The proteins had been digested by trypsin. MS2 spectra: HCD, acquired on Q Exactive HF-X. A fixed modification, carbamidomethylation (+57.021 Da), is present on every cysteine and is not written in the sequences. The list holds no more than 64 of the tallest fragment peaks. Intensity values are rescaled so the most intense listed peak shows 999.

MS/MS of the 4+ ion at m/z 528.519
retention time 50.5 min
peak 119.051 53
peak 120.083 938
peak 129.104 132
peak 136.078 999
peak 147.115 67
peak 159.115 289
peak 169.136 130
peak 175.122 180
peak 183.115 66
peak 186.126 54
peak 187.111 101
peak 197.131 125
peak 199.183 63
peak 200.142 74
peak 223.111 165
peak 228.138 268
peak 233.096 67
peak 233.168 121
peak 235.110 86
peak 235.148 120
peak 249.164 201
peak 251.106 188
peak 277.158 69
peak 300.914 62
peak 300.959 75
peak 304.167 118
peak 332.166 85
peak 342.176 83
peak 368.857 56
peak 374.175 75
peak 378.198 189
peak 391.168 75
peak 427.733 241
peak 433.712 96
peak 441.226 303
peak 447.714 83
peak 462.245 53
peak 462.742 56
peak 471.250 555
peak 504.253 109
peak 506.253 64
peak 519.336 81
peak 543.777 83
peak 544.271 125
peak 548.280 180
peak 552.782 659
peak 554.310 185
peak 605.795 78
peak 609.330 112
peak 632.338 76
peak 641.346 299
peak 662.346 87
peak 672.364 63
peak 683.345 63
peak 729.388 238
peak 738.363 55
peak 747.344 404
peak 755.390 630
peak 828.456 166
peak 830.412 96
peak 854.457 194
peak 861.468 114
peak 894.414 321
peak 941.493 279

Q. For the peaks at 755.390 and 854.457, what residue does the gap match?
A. Difference 99.067, in line with valine (V) (residue mass 99.068).

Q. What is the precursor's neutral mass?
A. Applying (m/z − 1.00728) × 4 yields 2110.047 Da.

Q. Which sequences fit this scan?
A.
* M(ox)DKIGADFLYSVNSLHER (prob. 0.99)

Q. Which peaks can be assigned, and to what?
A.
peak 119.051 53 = unknown
peak 120.083 938 = imm F
peak 129.104 132 = unknown
peak 136.078 999 = imm Y
peak 147.115 67 = unknown
peak 159.115 289 = internal-SV-CO
peak 169.136 130 = unknown
peak 175.122 180 = y1
peak 183.115 66 = unknown
peak 186.126 54 = unknown
peak 187.111 101 = internal-SV
peak 197.131 125 = unknown
peak 199.183 63 = unknown
peak 200.142 74 = unknown
peak 223.111 165 = internal-YS-CO
peak 228.138 268 = unknown
peak 233.096 67 = internal-YS-H2O
peak 233.168 121 = unknown
peak 235.110 86 = unknown
peak 235.148 120 = unknown
peak 249.164 201 = internal-LY-CO
peak 251.106 188 = internal-YS
peak 277.158 69 = internal-LY
peak 300.914 62 = unknown
peak 300.959 75 = unknown
peak 304.167 118 = y2
peak 332.166 85 = unknown
peak 342.176 83 = unknown
peak 368.857 56 = y9³⁺
peak 374.175 75 = b7²⁺
peak 378.198 189 = y6²⁺
peak 391.168 75 = b3
peak 427.733 241 = y7²⁺
peak 433.712 96 = unknown
peak 441.226 303 = y3
peak 447.714 83 = b8²⁺
peak 462.245 53 = y8-H2O²⁺
peak 462.742 56 = unknown
peak 471.250 555 = y8²⁺
peak 504.253 109 = b4
peak 506.253 64 = unknown
peak 519.336 81 = unknown
peak 543.777 83 = y9-H2O²⁺
peak 544.271 125 = y9-NH3²⁺
peak 548.280 180 = unknown
peak 552.782 659 = y9²⁺
peak 554.310 185 = y4
peak 605.795 78 = unknown
peak 609.330 112 = y10²⁺
peak 632.338 76 = unknown
peak 641.346 299 = y5
peak 662.346 87 = unknown
peak 672.364 63 = unknown
peak 683.345 63 = b7-CH4SO
peak 729.388 238 = unknown
peak 738.363 55 = y6-NH3
peak 747.344 404 = b7
peak 755.390 630 = y6
peak 828.456 166 = unknown
peak 830.412 96 = b8-CH4SO
peak 854.457 194 = y7
peak 861.468 114 = unknown
peak 894.414 321 = b8
peak 941.493 279 = y8